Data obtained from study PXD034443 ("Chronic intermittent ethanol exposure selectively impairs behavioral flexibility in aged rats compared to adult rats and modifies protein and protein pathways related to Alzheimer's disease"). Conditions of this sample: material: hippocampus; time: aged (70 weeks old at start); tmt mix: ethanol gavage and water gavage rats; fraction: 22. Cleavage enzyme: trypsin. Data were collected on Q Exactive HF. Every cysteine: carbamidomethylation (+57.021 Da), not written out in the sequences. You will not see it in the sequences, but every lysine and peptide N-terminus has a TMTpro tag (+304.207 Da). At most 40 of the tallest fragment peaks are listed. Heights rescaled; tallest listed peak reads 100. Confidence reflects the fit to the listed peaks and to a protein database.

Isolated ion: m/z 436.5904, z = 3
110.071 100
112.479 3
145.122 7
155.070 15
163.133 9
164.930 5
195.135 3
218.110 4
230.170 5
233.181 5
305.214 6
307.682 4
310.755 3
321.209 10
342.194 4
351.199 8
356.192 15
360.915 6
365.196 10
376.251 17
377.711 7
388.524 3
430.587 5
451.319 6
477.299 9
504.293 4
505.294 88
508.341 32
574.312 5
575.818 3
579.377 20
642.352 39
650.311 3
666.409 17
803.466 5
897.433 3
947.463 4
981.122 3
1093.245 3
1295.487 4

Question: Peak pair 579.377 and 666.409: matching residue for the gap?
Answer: The gap is 87.032, which matches serine (S), residue mass 87.032.

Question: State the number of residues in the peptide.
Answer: Peptide length = 7 residues.

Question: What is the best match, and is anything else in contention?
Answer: AEHSAGK
Estimated probability: 99%

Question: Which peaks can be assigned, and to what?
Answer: 110.071: imm H; 305.214: intact tag; 356.192: b4-18(2+); 365.196: b4(2+); 376.251: b1; 430.587: precursor-18(3+); 451.319: y1; 477.299: a2; 505.294: b2; 508.341: y2; 579.377: y3; 642.352: b3; 666.409: y4; 803.466: y5

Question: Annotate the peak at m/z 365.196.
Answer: m/z 365.196: b4(2+), the first 4 residues (AEHS), charge 2+.

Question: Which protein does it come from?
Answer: MAP7 domain-containing protein 2 (Map7d2, D4A4L4), residues 416 to 422.

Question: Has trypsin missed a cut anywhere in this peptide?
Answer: There are none.

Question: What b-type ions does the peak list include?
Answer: b1, b2, b3 and b4.